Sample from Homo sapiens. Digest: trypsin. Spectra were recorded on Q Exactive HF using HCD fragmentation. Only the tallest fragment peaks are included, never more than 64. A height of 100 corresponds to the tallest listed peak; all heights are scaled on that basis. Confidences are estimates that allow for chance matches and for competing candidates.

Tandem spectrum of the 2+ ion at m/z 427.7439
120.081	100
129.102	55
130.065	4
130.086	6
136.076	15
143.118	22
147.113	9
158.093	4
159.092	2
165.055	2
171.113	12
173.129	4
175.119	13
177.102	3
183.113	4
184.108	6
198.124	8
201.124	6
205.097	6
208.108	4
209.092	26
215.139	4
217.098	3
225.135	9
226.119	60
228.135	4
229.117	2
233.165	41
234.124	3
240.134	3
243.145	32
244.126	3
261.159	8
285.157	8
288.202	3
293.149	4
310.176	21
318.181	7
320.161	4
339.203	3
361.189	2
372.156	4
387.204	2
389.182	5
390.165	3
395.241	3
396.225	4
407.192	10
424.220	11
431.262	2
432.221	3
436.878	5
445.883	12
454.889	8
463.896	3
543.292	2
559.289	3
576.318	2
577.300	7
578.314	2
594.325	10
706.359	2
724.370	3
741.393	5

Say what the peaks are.
m/z 120.081: imm. F
m/z 233.165: a2
m/z 243.145: int(NK)
m/z 143.118: int(GI-CO)
m/z 310.176: y2
m/z 136.076: imm. Y
m/z 171.113: int(GI)
m/z 424.220: y3
m/z 407.192: y3-NH3
m/z 594.325: y5
m/z 285.157: int(GIN)
m/z 261.159: b2
m/z 318.181: b3
m/z 577.300: y5-NH3
m/z 205.097: int(FG)
m/z 741.393: y6
m/z 228.135: int(IN)
m/z 293.149: y2-NH3
m/z 724.370: y6-NH3
m/z 177.102: int(FG-CO)
m/z 432.221: int(FGIN)
m/z 431.262: b4

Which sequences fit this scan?
IFGINKY
Reliability: 98%

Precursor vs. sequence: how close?
Calculated m/z: 427.7422; error: +4.0 ppm.